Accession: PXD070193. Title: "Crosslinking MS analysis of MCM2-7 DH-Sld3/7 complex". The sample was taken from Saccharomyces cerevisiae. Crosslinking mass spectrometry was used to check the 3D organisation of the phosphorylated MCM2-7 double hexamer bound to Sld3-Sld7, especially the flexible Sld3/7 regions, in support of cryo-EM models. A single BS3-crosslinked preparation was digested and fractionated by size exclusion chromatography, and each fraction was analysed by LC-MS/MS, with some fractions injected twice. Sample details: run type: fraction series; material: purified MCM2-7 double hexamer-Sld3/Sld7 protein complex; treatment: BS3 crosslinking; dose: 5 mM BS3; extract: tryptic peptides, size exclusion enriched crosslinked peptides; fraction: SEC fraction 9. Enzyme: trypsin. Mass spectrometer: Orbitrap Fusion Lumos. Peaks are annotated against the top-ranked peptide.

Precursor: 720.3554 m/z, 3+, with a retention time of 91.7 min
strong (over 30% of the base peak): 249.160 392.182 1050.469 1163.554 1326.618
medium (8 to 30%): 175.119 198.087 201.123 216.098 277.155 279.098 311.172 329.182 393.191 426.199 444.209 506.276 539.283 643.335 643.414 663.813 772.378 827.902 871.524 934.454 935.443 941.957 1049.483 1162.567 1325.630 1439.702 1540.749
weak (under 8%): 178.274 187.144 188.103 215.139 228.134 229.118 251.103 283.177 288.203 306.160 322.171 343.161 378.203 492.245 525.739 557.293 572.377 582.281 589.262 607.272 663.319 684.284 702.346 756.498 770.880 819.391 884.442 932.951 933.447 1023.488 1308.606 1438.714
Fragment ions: 175.119 -> y1; 306.160 -> y2; 393.191 -> y3; 506.276 -> y4; 643.335 -> y5; 322.171 -> y5++; 772.378 -> y6; 935.443 -> y7; 1050.469 -> y8; 525.739 -> y8++; 1163.554 -> y9; 582.281 -> y9++; 1326.618 -> y10; 663.813 -> y10++; 1439.702 -> y11; 1540.749 -> y12; 770.880 -> y12++; 827.902 -> y13++; 884.442 -> y14++; 941.957 -> y15++; 1023.488 -> y16++; 277.155 -> b2; 392.182 -> b3; 1308.606 -> y10-H2O; 819.391 -> y13-NH3++; 932.951 -> y15-H2O++; 933.447 -> y15-NH3++; 702.346 -> b6-H2O; 249.160 -> a2; 187.144 -> int(TI-CO); 188.103 -> int(NT-CO); 198.087 -> int(NT-H2O); 201.123 -> int(LS); 215.139 -> int(TI); 216.098 -> int(NT); 228.134 -> int(LN); 229.118 -> int(DL); 251.103 -> int(YD-CO); 279.098 -> int(YD); 311.172 -> int(LNT-H2O); 329.182 -> int(LNT); 343.161 -> int(DLN); 378.203 -> int(TIY); 444.209 -> int(DLNT); 492.245 -> int(NTIY)
Possible identities:
#1 IYDLNTIYIDYQ[+0.9840]HLSMR (prob. 99%)
Chemical formula: C98H147N23O30S; Calculated mass: 2158.0405 Da; Precursor mass error: +1.8 ppm; Stretches of unproven order: none